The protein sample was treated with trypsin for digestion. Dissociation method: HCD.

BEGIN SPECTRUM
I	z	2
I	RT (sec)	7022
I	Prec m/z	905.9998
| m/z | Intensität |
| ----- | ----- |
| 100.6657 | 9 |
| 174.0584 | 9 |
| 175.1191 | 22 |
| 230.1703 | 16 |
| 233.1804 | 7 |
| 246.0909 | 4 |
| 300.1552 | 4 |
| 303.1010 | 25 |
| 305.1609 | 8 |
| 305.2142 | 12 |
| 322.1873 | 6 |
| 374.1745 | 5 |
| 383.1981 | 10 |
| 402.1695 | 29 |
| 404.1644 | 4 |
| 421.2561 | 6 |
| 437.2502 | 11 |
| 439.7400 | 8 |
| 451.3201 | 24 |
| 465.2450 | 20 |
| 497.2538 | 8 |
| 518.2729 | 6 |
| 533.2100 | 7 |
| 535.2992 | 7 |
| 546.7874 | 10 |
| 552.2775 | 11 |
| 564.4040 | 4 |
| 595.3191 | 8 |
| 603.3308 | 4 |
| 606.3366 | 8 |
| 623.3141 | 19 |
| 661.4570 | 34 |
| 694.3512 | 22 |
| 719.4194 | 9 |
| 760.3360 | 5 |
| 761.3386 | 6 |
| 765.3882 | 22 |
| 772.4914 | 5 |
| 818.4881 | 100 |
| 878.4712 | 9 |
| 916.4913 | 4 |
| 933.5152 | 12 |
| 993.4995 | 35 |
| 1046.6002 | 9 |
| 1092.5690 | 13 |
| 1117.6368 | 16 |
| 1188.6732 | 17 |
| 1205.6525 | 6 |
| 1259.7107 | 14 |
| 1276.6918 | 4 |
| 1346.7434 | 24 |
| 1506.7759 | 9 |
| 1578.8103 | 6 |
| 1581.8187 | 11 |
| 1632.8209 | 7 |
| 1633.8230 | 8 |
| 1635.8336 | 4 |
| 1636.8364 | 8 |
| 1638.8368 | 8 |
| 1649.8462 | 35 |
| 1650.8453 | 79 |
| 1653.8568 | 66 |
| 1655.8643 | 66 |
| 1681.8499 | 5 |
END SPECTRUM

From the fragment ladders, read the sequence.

The precursor ion at m/z 905.9998 carries charge 2+, so its neutral mass is 1809.985 Da.

y ladder, read from the C-terminal end, beginning with water plus a proton (19.018):
y1 175.1191: +156.1013 = R
y2 322.1873: +147.0682 = F
y3 421.2561: +99.0688 = V
y4 535.2992: +114.0431 = N
y5 606.3366: +71.0374 = A
y6 719.4194: +113.0828 = L/I
y7 818.4881: +99.0687 = V
y8 933.5152: +115.0271 = D
y9 1046.6002: +113.0850 = L/I
y10 1117.6368: +71.0366 = A
y11 1188.6732: +71.0364 = A
y12 1259.7107: +71.0375 = A
y13 1346.7434: +87.0327 = S
The whole peptide (MH+) lies 464.25 above the last y ion, matching C(+57.02) with the terminal +304.21

b series, read from the N-terminus, starting from a proton (1.007):
b1 465.2450: +464.2377 = C(+57.02) with the terminal +304.21
b2 552.2775: +87.0325 = S
b3 623.3141: +71.0366 = A
b4 694.3512: +71.0371 = A
b5 765.3882: +71.0370 = A
b6 878.4712: +113.0830 = L/I
b7 993.4995: +115.0283 = D
b8 1092.5690: +99.0695 = V
b9 1205.6525: +113.0835 = L/I
b10 1276.6918: +71.0393 = A

The sequence assigned to this spectrum is [TMTpro]-C[Carbamidomethyl]SAAALDVLANVFR, and its computed mass is 1809.973 Da. These steps cannot tell L from I.

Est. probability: 0.99
Fragment assignments:
- y7, 818.4881
- b7, 993.4995
- y13, 1346.7434
- b4, 694.3512
- b5, 765.3882
- y1, 175.1191
- b1, 465.2450
- b3, 623.3141
- y11, 1188.6732
- y10, 1117.6368
- y12, 1259.7107
- b8, 1092.5690
- y8, 933.5152
- cleaved tag, 305.2142
- b2, 552.2775
- a1, 437.2502
- y9, 1046.6002
- b6, 878.4712
- y6, 719.4194
- y2-NH3, 305.1609
- a3, 595.3191
- y5, 606.3366
- y4, 535.2992
- y4-NH3, 518.2729
- b9, 1205.6525
- y2, 322.1873
- y3, 421.2561
- int(ALD), 300.1552
- y8-NH3, 916.4913
- b10, 1276.6918